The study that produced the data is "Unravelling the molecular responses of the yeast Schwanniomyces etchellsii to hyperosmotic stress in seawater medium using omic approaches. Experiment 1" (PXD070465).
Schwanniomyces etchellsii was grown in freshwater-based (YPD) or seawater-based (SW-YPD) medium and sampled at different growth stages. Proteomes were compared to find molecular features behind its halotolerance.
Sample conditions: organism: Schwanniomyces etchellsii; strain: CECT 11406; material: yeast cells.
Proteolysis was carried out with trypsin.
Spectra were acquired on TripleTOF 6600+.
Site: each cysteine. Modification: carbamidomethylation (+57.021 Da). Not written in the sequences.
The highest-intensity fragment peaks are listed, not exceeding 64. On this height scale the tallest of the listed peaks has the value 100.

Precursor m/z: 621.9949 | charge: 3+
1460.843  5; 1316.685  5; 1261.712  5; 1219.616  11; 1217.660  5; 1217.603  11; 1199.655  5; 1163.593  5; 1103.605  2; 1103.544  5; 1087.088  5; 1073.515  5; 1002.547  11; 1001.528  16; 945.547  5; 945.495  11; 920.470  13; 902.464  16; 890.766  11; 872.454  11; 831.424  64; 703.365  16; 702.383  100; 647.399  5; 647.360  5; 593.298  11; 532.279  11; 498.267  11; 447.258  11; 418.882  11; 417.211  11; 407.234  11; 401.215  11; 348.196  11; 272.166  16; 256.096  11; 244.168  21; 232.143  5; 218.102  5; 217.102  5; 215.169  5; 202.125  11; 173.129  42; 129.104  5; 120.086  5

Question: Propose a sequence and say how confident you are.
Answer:
1) SLFSIVDTGIEGLNSSPK | 0.99

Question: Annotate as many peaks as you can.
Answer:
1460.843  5 [none]; 1316.685  5 [y13+]; 1261.712  5 [none]; 1219.616  11 [b12+]; 1217.660  5 [none]; 1217.603  11 [y12+]; 1199.655  5 [none]; 1163.593  5 [none]; 1103.605  2 [none]; 1103.544  5 [none]; 1087.088  5 [none]; 1073.515  5 [none]; 1002.547  11 [none]; 1001.528  16 [y10+]; 945.547  5 [none]; 945.495  11 [none]; 920.470  13 [b9+]; 902.464  16 [b9-H2O+]; 890.766  11 [none]; 872.454  11 [none]; 831.424  64 [y8+]; 703.365  16 [none]; 702.383  100 [y7+]; 647.399  5 [none]; 647.360  5 [none]; 593.298  11 [none]; 532.279  11 [y5+]; 498.267  11 [none]; 447.258  11 [none]; 418.882  11 [none]; 417.211  11 [b4-H2O+]; 407.234  11 [none]; 401.215  11 [none]; 348.196  11 [b3+]; 272.166  16 [none]; 256.096  11 [none]; 244.168  21 [y2+]; 232.143  5 [none]; 218.102  5 [none]; 217.102  5 [none]; 215.169  5 [none]; 202.125  11 [none]; 173.129  42 [a2+]; 129.104  5 [y1-H2O+]; 120.086  5 [none]

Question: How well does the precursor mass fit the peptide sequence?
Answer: m/z (calc) = 621.9948; error = +0.2 ppm.

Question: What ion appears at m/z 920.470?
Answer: What appears at m/z 920.470 is b9+, namely the first 9 residues (SLFSIVDTG), charge 1+.